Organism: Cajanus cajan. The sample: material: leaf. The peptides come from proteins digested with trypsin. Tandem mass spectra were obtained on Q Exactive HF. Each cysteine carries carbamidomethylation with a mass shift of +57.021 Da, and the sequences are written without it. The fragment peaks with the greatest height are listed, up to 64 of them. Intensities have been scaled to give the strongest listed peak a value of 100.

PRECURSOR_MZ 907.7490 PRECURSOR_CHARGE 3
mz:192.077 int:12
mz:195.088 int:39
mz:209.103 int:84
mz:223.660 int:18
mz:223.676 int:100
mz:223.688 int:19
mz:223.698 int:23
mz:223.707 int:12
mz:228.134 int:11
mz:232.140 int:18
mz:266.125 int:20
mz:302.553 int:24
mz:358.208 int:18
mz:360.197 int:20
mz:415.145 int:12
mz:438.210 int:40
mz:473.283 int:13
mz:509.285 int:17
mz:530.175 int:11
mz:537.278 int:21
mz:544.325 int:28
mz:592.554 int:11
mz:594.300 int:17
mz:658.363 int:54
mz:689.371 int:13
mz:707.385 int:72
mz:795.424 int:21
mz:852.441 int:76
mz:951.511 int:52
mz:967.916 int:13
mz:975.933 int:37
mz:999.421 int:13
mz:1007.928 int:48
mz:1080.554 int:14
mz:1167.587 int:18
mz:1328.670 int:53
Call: AHGTAVGLPSDDDM(+15.99)GNSEVGHNALGAGR [very high, 99%]
Theoretical neutral mass: 2720.2209 Da
Mass error: +1.6 ppm
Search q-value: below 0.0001
Protein: 2,3-bisphosphoglycerate-independent phosphoglycerate mutase (KK1_036212, A0A151RIP9)
Residues: 17-44
Protein's organism: Cajanus cajan
Identified fragments:
195.088,HG internal
209.103,b2+
228.134,AVG internal
232.140,y2+
266.125,b3+
360.197,y4+
415.145,PSDD internal
438.210,b5+
473.283,y5+
509.285,a6+
530.175,PSDDD internal
537.278,b6+
544.325,y6+
594.300,b7+
658.363,y7+
689.371,b8-H2O+
707.385,b8+
795.424,y8+
852.441,y9+
951.511,y10+
975.933,y20-CH4SO++
999.421,y20-NH3++
1007.928,y20++
1080.554,y11+
1167.587,y12+